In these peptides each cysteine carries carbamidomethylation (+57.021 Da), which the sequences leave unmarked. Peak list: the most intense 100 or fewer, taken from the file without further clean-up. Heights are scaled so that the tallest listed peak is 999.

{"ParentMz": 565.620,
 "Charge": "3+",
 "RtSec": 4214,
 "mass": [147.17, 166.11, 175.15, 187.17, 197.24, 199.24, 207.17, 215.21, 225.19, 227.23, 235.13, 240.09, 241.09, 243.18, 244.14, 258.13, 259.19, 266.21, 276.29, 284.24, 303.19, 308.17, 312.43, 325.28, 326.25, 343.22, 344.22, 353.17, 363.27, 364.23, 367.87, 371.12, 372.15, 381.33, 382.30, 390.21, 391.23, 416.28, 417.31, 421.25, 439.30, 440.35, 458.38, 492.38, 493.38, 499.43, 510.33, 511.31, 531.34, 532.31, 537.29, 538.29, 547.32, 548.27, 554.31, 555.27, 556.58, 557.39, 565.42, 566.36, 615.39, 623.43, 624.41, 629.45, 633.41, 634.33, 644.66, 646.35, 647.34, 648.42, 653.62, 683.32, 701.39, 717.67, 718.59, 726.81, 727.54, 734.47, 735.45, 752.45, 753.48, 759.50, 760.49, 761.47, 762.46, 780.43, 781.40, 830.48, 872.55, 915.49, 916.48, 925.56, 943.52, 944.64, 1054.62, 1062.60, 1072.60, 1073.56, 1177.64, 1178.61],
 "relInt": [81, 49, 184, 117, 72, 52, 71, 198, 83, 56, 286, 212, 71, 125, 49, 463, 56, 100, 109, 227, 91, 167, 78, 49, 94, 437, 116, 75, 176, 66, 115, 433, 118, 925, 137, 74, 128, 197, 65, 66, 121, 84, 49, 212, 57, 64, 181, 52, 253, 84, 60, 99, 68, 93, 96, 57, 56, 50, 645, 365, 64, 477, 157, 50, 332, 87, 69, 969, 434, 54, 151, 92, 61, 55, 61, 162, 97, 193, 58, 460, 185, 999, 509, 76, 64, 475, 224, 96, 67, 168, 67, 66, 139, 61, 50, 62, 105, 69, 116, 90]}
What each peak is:
* 147.17 = y1
* 284.24 = y2
* 381.33 = y3
* 510.33 = y4
* 623.43 = y5
* 312.43 = y5 2+
* 752.45 = y6
* 915.49 = y7
* 458.38 = y7 2+
* 1062.60 = y8
* 1177.64 = y9
* 653.62 = y10 2+
* 726.81 = y11 2+
* 243.18 = b2
* 390.21 = b3
* 633.41 = b5
* 780.43 = b6
* 943.52 = b7
* 1072.60 = b8
* 266.21 = y2-H2O
* 363.27 = y3-H2O
* 734.47 = y6-H2O
* 367.87 = y6-H2O 2+
* 225.19 = b2-H2O
* 615.39 = b5-H2O
* 925.56 = b7-H2O
* 1054.62 = b8-H2O
* 215.21 = a2
* 382.30 = y3 13C
* 511.31 = y4 13C
* 624.41 = y5 13C
* 634.33 = b5 13C
* 753.48 = y6 13C
* 781.40 = b6 13C
* 916.48 = y7 13C
* 944.64 = b7 13C
* 1073.56 = b8 13C
* 1178.61 = y9 13C
Peptide call: [Formyl]-TIFKDFYELEPHK (confidence 75%); or T[Formyl]IFKDFYELEPHK (confidence 10%); or another sequence or form (confidence 15%)
The peaks do not settle the modification site.
Observed mass: 1693.838 Da

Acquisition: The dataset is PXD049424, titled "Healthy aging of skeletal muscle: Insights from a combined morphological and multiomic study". The sample was obtained from Homo sapiens. Sample conditions: material: skeletal muscle biopsy; clinical group: healthy (no neuromuscular disorder); extract: whole tissue protein lysate, tryptic digest. Digestion protease: trypsin. Acquisition: HCD on Orbitrap Fusion Lumos. Fragment masses are of low resolution, good to about 0.5 m/z.